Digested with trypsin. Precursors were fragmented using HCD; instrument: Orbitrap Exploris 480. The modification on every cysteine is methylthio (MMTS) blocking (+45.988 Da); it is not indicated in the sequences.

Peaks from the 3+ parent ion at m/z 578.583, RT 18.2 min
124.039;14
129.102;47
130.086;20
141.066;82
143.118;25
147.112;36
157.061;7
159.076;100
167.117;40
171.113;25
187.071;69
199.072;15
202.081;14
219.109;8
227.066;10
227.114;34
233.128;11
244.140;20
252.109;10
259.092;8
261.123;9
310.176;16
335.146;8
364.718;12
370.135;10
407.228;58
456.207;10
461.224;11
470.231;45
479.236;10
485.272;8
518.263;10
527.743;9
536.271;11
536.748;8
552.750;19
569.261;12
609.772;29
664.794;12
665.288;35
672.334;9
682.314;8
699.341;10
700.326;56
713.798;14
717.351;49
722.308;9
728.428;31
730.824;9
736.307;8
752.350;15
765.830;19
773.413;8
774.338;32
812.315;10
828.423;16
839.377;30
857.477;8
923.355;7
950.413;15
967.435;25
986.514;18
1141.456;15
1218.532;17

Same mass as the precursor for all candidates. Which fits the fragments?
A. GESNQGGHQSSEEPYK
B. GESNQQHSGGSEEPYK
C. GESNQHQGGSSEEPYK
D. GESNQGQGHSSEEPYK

A. Totals of matched b and y ions: 13 for A, 10 for B, 11 for C and 11 for D.

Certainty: 99%
Fragment assignments:
y(1)	147.112
y(2)	310.176
y(3)	407.228
y(4)	536.271
y(6)	752.350
y(7)	839.377
y(8)	967.435
y(9)++	552.750
y(11)	1218.532
y(11)++	609.772
y(13)++	730.824
y(14)++	774.338
b(2)	187.071
y(1)-H2O	129.102
y(1)-NH3	130.086
y(4)-H2O	518.263
y(8)-NH3	950.413
y(12)-H2O++	664.794
y(12)-NH3++	665.288
y(13)-NH3++	722.308
y(14)-NH3++	765.830
b(4)-H2O	370.135
a(2)	159.076
int SN	202.081
int PY-CO	233.128
int GGH	252.109
int EE	259.092
int PY	261.123